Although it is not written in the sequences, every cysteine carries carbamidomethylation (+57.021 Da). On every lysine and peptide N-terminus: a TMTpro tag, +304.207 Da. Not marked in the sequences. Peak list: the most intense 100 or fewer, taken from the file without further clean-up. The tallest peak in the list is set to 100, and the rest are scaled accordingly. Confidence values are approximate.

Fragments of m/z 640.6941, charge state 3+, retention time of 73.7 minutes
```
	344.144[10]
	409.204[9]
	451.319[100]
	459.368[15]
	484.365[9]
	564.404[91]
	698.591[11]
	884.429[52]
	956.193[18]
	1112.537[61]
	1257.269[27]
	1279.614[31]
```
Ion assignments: y1 451.319, y2 564.404, b5 884.429, b7 1112.537, DLD internal 344.144
Possible peptides:
1) FESTDLDMLIK [0.90]
Calculated mass: 1919.0571 Da | Mass error: +1.8 ppm | Intensity explained: 72% | Bonds covered: 4 of 10 | Protein match: Nucleobindin-2 (NUCB2, P80303) | Location: 150-160 | Taxon: Homo sapiens | Measured neutral mass: 1919.060 Da

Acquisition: The sample comes from Homo sapiens. Recorded for this sample: run type: fraction series; extract: whole proteome (no phospho-enrichment); tmt channels: vehicle (DMSO) or ALK inhibitor (AL1), monoculture or coculture with fibroblasts, 4 replicates each; fraction: 15. enzyme=trypsin. Acquired on Q Exactive.